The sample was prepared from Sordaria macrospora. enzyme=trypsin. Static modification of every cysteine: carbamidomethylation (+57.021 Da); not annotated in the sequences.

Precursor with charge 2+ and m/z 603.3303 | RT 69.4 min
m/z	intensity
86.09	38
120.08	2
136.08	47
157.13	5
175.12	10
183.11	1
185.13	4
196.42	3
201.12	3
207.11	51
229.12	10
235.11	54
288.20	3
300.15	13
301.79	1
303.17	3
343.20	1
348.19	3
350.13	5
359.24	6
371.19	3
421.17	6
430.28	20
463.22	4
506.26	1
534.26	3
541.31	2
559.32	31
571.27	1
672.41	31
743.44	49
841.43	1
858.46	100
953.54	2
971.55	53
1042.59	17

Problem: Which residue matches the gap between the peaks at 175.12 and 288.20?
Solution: Between the peaks lies a gap of 113.08, matching leucine or isoleucine (L/I), for which the residue mass is 113.08.

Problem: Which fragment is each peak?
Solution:
175.12,y1 +R
288.20,y2 +L
359.24,y3 +A
430.28,y4 +A
559.32,y5 +E
672.41,y6 +L
743.44,y7 +A
858.46,y8 +D
971.55,y9 +I
1042.59,y10 +A
235.11,b2 +YA
348.19,b3 +I
463.22,b4 +D
534.26,b5 +A
541.31,y5-H2O
841.43,y8-NH3
953.54,y9-H2O
207.11,a2
506.26,a5
157.13,int. AI-CO
185.13,int. AI
201.12,int. ID-CO
229.12,int. ID
300.15,int. AID
371.19,int. AIDA
86.09,imm. L/I
136.08,imm. Y

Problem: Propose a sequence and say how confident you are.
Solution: YAIDALEAALR (prob. 99%)